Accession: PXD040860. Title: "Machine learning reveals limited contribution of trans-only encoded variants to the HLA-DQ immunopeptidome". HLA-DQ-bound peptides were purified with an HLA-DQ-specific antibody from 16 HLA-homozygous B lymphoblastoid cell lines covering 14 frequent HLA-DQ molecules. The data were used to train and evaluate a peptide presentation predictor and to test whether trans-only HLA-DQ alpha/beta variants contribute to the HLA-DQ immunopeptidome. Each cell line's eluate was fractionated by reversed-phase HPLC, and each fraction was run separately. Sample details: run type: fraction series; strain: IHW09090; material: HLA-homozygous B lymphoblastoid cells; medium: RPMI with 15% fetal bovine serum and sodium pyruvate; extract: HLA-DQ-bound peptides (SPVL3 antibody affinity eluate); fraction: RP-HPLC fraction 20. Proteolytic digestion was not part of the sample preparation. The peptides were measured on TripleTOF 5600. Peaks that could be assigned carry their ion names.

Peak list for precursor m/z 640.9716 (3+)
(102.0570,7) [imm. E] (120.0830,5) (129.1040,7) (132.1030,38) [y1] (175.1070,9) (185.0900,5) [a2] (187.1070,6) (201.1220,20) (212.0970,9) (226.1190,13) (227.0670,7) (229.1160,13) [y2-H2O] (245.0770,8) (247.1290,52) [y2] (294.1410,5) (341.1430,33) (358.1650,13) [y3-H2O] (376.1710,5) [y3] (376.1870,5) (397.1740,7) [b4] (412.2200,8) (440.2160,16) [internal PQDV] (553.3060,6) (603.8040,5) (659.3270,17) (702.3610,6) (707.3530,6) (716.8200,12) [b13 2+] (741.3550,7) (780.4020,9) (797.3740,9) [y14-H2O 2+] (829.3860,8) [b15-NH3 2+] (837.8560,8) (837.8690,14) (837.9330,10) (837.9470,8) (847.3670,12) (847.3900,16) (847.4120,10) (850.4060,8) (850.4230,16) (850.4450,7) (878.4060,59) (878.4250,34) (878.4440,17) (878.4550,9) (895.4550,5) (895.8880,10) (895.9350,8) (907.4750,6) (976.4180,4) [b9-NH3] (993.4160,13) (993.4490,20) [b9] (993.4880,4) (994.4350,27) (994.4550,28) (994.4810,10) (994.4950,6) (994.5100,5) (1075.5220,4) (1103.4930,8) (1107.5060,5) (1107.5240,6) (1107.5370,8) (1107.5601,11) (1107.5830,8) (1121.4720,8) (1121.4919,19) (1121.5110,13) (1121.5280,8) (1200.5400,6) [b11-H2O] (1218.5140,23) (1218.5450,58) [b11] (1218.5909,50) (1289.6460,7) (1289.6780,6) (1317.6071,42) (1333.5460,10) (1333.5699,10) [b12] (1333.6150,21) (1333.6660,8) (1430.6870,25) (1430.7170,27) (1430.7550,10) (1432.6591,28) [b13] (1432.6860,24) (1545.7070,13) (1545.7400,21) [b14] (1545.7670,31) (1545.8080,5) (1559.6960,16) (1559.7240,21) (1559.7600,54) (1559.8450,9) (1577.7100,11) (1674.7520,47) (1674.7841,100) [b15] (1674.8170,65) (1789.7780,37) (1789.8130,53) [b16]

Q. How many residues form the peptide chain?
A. Its length is 17 residues.

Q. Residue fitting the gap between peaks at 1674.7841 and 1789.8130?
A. The observed gap, 115.0289, agrees with the residue mass of aspartate (D), 115.0269.

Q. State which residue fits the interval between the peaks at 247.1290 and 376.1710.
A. A difference of 129.0420 is observed; it matches glutamate (E), residue mass 129.0426.

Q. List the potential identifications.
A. DPPSDRTSHPQDVIEDL
Match confidence: near certain